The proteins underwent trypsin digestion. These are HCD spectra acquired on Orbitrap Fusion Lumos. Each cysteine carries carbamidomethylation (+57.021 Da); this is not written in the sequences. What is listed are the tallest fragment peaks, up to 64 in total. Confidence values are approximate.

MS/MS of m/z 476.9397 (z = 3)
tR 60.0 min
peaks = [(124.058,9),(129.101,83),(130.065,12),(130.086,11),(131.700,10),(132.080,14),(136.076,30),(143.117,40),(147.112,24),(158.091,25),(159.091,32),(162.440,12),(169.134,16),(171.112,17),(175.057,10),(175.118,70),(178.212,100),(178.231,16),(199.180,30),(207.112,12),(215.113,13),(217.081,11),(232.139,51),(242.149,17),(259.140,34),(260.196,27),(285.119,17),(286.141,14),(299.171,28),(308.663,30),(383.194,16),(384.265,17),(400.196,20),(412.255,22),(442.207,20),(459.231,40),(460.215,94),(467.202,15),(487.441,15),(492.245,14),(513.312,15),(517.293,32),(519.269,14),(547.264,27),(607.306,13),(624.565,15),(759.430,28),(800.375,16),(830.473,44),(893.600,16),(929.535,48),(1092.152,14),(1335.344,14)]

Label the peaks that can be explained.
y1 = 147.112, y2 = 260.196, y5 = 517.293, y6 = 759.430, y7 = 830.473, y8 = 929.535, b2 = 171.112, b3 = 286.141, y1-H2O = 129.101, y1-NH3 = 130.086, a2 = 143.117

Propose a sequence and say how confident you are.
VADTIVAK(gg)AADLK (very high, 99%)

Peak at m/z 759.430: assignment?
What appears at m/z 759.430 is y6, namely the last 6 residues (KAADLK), charge 1+.

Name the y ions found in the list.
y1, y2, y5, y6, y7 and y8.

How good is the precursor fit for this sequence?
We calculate m/z 476.9401, so the error is -0.8 ppm.

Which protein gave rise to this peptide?
Cytoplasmic dynein 2 heavy chain 1 (DYNC2H1, Q8NCM8), residues 1236 to 1248.